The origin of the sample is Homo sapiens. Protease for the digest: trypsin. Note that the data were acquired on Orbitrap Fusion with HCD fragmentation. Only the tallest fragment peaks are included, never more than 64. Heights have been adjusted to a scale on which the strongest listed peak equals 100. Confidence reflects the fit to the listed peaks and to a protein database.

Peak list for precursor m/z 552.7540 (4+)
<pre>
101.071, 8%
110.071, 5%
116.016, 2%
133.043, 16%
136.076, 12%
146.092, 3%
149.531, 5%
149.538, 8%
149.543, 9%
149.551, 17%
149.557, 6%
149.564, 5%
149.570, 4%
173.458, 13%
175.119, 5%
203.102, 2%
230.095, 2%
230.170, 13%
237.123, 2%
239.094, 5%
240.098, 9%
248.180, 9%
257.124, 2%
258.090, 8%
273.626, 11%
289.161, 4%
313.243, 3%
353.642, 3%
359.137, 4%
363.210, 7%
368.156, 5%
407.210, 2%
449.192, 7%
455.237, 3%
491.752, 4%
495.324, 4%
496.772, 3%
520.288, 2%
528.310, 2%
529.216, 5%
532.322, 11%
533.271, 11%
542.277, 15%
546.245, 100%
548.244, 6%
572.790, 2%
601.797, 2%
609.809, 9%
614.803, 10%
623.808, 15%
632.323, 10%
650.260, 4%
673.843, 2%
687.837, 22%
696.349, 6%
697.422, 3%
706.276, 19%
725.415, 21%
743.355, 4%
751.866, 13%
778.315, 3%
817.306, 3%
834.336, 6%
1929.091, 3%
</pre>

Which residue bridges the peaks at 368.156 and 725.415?
The step is 357.259; lysine (K) with a TMT 6/10/11-plex tag has residue mass 357.258 and matches it.

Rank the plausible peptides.
1. TEHK[TMT6plex]PC[Carbamidomethyl]TYQQC[Carbamidomethyl]PC[Carbamidomethyl]NR - 99%

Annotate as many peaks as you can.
{"546.245": "y4", "687.837": "b9++", "725.415": "b4", "706.276": "y5", "133.043": "imm(C(cam))", "542.277": "b7++", "623.808": "b8++", "230.170": "cleaved tag", "751.866": "b10++", "136.076": "imm(Y)", "273.626": "y4++", "533.271": "b7-H2O++", "614.803": "b8-H2O++", "258.090": "int PC[Carbamidomethyl]", "101.071": "imm(Q)", "449.192": "y3", "363.210": "b4++", "834.336": "y6", "368.156": "b3", "175.119": "y1", "529.216": "y4-NH3", "110.071": "imm(H)", "743.355": "b10-NH3++", "495.324": "int HK[TMT6plex]", "289.161": "y2", "359.137": "int PC[Carbamidomethyl]T", "491.752": "b6++", "650.260": "int PC[Carbamidomethyl]TYQ", "697.422": "a4", "817.306": "y6-NH3", "353.642": "y5++", "778.315": "int PC[Carbamidomethyl]TYQQ", "230.095": "int PC[Carbamidomethyl]-CO", "257.124": "int QQ", "203.102": "a2"}

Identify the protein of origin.
Protein MENT (MENT, Q9BUN1), residues 243 to 257.